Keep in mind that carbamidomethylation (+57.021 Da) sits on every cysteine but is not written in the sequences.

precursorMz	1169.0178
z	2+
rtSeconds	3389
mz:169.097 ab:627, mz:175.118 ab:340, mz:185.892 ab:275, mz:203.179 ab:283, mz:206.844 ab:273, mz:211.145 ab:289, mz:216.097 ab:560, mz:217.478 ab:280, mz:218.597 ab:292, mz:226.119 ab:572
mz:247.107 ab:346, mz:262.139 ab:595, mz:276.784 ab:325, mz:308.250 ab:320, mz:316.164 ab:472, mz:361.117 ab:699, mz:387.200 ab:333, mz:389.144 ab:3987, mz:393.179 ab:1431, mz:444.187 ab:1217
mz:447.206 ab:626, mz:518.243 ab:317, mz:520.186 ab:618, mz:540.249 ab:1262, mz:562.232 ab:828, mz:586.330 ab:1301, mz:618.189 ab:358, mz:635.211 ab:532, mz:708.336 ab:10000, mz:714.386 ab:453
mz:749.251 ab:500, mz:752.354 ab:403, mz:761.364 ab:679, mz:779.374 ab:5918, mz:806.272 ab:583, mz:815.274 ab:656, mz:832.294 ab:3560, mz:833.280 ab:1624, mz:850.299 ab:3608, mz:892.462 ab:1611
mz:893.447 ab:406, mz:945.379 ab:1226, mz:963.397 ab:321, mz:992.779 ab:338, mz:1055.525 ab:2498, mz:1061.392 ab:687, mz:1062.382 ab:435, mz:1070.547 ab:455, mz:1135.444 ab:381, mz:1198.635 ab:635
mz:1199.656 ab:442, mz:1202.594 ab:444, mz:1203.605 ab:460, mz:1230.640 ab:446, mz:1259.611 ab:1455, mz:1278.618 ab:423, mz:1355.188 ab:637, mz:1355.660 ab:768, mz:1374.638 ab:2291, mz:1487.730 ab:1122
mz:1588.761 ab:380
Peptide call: [Gln->pyro-Glu]-QYNMDNTLDGFYIAPAFMDK
Confidence: confident, 99%
Modified residues: cyclisation to pyroglutamate on the N-terminus; Elemental formula: C106H149N23O33S2; Calculated mass: 2336.0130 Da; Mass error: +3.5 ppm; Matched intensity: 80%; Bonds covered: 15 of 19; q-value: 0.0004; Protein: Ribulose bisphosphate carboxylase/oxygenase activase, chloroplastic (LOC107798764, A0A1S4AKW3); Position in protein: 125-144; Residues whose order the peaks leave open: Q1-N3, P15-A16, D19-K20
Ion assignments: 708.336 (y6); 779.374 (y7); 389.144 (b3); 850.299 (b7); 832.294 (b7-H2O); 1055.525 (y9); 1374.638 (y12); 833.280 (b7-NH3); 892.462 (y8); 1259.611 (y11); 393.179 (y3); 540.249 (y4); 945.379 (b8-H2O); 1487.730 (y13); 562.232 (internal PAFMD); 361.117 (internal NMD); 1061.392 (b9-NH3); 761.364 (y7-H2O); 169.097 (internal AP); 447.206 (internal PAFM); 520.186 (b4); 262.139 (y2); 216.097 (internal NT); 635.211 (b5); 749.251 (b6); 316.164 (internal PAF); 1203.605 (y10 isotope); 1202.594 (y10); 1135.444 (b10); 1588.761 (y14); 618.189 (b5-NH3); 247.107 (a2); 387.200 (internal APAF); 963.397 (b8)

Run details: This sample is of Nicotiana benthamiana origin. Experimental condition: material: leaf; treatment: AZD-8055 (TOR inhibitor); dose: 10 µM. The peptides result from digestion with trypsin. Run on Q Exactive, fragmented with HCD.